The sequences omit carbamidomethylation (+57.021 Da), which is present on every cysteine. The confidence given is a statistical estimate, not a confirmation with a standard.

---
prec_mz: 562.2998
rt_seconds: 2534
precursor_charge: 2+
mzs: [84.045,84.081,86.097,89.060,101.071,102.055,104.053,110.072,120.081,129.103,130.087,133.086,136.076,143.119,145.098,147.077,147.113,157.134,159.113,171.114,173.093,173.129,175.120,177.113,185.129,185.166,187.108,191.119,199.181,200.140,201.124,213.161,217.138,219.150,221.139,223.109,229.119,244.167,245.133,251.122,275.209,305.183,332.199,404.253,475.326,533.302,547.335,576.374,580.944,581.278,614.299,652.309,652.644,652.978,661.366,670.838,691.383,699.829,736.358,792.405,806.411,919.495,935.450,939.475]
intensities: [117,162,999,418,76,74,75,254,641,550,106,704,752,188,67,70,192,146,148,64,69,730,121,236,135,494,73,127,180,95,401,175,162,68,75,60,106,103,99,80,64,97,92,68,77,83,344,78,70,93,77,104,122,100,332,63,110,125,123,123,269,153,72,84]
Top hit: IAFMGATSIGR
Confidence: near certain
Calculated mass: 1122.5856 Da; Precursor error: -0.5 ppm; Intensity explained: 23%; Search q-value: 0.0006; Residues the ladder does not order: I1-A2, G5-A6, T7-G10
Peak identities:
imm L/I	86.097
imm M	104.053
imm F	120.081
a2	157.134
y1	175.120
b2	185.129
b3	332.199
y5	533.302
y7	661.366
y8	792.405
y9	939.475

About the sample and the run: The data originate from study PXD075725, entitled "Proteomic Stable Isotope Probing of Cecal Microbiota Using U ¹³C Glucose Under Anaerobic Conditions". The sample: organism: mouse cecal microbiota; treatment: 100% U-13C glucose labelling; medium: deoxygenated M9 medium with 0.3 g/L sodium thioglycolate; setting: anaerobic incubation. Protease used: trypsin. Measured on Orbitrap Fusion Lumos (HCD).